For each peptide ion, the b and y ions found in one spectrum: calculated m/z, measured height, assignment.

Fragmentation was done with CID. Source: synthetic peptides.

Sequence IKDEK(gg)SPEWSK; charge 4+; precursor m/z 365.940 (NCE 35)
147.113 1 y1
210.616 5 y3^2
234.145 6 y2
242.186 2 b2
243.632 2 b4^2
272.480 5 b6^3
304.831 5 b7^3
323.663 12 y5^2
347.845 100 b8^3
357.213 32 b3
407.191 2 y9^3
408.217 7 b6^2
409.872 8 b9^3
420.224 45 y3
438.882 5 b10^3
449.889 19 y10^3
456.743 2 b7^2
486.256 1 b4
521.264 11 b8^2
549.267 2 y4
646.320 2 y5

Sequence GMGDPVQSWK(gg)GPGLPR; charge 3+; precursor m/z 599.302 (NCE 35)
189.069 6 b2
246.091 3 b3
270.169 4 y5^2
272.172 11 y2
298.679 4 y6^2
361.118 16 b4
385.256 3 y3
419.748 15 y7^2
442.277 7 y4
458.170 1 b5
512.788 7 y8^2
539.330 19 y5
556.304 21 y9^2
557.239 12 b6
620.333 11 y10^2
629.288 5 b11^2
669.867 3 y11^2
677.814 2 b12^2
685.297 22 b7
706.325 1 b13^2
718.394 90 y12^2
762.867 2 b14^2
772.329 5 b8
775.907 11 y13^2
804.418 100 y14^2
811.393 2 b15^2
838.489 3 y7
869.938 1 y15^2
958.409 4 b9
1111.601 2 y9
1257.568 2 b11

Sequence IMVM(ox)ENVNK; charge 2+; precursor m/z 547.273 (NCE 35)
245.132 24 b2
261.156 8 y2
344.200 6 b3
360.224 4 y3
425.210 50 y7^2
474.267 8 y4
490.731 19 y8^2
491.236 12 b4
603.310 13 y5
620.278 5 b5
734.321 4 b6
750.345 33 y6
833.390 12 b7
849.413 100 y7
947.432 5 b8
980.454 8 y8

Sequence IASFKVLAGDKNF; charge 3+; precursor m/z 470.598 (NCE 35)
185.128 13 b2
290.640 2 y5^2
326.158 7 y6^2
380.242 3 b7^2
382.701 3 y7^2
408.224 3 y3
415.760 5 b8^2
432.235 2 y8^2
444.271 1 b9^2
496.282 2 y9^2
523.251 2 y4
547.324 2 b5
565.832 2 b11^2
569.816 4 y10^2
580.273 14 y5
613.332 100 y11^2
622.854 3 b12^2
646.392 5 b6
648.851 41 y12^2
651.310 9 y6
759.476 2 b7

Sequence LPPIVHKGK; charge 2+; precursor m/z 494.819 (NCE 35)
204.134 2 y2
211.144 22 b2
308.197 3 b3
332.229 3 y3
389.750 24 y7^2
393.255 2 b7^2
421.281 4 b4
438.277 100 y8^2
469.288 5 y4
520.349 4 b5
568.357 5 y5
657.408 2 b6
681.441 3 y6
778.493 90 y7
785.503 3 b7
842.525 1 b8
875.546 1 y8